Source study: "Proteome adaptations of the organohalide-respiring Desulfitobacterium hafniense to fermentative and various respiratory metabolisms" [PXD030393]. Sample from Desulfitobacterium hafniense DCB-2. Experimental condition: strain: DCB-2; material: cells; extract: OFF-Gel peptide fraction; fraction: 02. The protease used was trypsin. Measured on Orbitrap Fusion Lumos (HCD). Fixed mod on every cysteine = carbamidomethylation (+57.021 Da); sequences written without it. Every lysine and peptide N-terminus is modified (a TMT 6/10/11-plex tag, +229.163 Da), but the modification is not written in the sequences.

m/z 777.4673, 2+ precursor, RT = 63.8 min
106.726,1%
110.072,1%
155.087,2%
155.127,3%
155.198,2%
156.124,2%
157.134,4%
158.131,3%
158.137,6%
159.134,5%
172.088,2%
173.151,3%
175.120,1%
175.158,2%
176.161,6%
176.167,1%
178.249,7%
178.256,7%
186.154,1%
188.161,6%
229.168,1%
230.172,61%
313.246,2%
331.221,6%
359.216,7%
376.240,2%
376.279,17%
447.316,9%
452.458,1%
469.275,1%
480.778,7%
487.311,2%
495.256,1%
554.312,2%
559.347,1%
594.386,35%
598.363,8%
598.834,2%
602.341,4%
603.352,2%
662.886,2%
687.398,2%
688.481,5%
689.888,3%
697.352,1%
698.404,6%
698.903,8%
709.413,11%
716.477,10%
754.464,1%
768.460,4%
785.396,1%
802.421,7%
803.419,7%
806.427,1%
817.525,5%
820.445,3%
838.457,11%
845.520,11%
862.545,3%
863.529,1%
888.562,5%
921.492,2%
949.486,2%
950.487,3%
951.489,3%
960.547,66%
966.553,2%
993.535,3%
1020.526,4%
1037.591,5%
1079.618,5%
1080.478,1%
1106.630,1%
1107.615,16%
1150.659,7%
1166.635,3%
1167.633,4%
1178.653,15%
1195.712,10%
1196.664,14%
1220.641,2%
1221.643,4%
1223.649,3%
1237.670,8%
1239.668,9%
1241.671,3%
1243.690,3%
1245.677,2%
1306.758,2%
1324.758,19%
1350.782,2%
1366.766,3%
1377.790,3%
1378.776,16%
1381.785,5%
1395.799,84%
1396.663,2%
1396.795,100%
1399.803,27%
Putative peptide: EKEDFAK
ID confidence: 99%
Could also be: -
Modifications: only the fixed ones | Monoisotopic mass: 1552.9069 Da | Source protein: Protein GrpE (grpE, B8FUN5) | Location: 99-105 | Protein's organism: Desulfitobacterium hafniense
Peak assignments:
230.172,whole tag
331.221,a1
359.216,b1
376.279,y1
447.316,y2
480.778,b4++
554.312,b5++
594.386,y3
598.363,y6++
602.341,int. KED
688.481,a2
709.413,y4
716.477,b2
768.460,precursor-H2O++
817.525,a3
820.445,y5-H2O
838.457,y5
845.520,b3
960.547,b4
1079.618,a5
1107.615,b5
1150.659,a6
1178.653,b6
1195.712,y6